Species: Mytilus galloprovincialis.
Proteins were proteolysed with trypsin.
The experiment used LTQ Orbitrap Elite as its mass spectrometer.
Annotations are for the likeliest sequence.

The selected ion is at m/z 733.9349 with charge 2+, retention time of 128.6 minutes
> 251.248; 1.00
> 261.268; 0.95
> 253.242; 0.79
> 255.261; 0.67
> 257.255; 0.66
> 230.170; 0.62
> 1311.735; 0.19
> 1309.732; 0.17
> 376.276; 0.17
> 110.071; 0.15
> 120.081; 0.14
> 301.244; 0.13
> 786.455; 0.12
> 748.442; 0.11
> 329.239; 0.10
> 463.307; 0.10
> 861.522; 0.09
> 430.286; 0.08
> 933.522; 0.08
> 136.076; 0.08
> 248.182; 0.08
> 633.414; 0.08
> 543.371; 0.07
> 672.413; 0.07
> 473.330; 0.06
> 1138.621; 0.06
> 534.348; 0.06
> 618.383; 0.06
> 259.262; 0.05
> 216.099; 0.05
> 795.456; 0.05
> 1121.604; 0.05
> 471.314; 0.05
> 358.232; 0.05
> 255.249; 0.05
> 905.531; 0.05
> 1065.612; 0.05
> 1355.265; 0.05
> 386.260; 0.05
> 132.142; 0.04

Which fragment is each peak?
m/z 376.276: y1 +K[+229.1629]
m/z 463.307: y2 +S
m/z 534.348: y3 +A
m/z 795.456: y5 +NF
m/z 1138.621: y8 +TLE
m/z 329.239: b1 +[+229.1629]-V
m/z 430.286: b2 +T
m/z 543.371: b3 +L
m/z 672.413: b4 +E
m/z 786.455: b5 +N
m/z 933.522: b6 +F
m/z 1121.604: y8-17
m/z 301.244: a1
m/z 905.531: a6
m/z 120.081: immonium F
m/z 230.170: intact tag

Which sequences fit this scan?
[+229.1629]-VTLENFASK[+229.1629]
Estimated probability: 99%

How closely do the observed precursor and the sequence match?
From the calculated m/z, 733.9346, an error of +0.4 ppm follows.